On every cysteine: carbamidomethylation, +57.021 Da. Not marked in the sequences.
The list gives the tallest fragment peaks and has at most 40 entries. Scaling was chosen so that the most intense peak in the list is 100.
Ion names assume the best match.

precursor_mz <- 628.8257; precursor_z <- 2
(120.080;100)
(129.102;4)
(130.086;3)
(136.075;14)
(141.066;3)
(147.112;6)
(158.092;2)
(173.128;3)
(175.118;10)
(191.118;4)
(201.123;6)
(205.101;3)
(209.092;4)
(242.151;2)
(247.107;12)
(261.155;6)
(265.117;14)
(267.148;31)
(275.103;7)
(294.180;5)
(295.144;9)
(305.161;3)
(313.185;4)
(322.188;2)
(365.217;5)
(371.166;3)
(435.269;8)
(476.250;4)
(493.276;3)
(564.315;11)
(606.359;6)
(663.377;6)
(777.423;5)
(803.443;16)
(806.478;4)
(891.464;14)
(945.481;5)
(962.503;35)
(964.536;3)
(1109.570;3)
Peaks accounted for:
175.118 → y1 +R
322.188 → y2 +F
435.269 → y3 +L
564.315 → y4 +E
663.377 → y5 +V
777.423 → y6 +N
891.464 → y7 +N
962.503 → y8 +A
1109.570 → y9 +F
295.144 → b2 +FF
158.092 → y1-17
305.161 → y2-17
945.481 → y8-17
267.148 → a2
120.080 → immonium F
Sequence: FFANNVELFR (very high, 99%)
Mods: none; Precursor error: +1.5 ppm; Share of listed intensity explained: 63%; Cleavages seen: 9 of 9; Observed mass: 1255.637 Da; Order not shown by the fragments: none

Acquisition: Enzyme used for proteolysis: trypsin. The measurements were made on Q Exactive.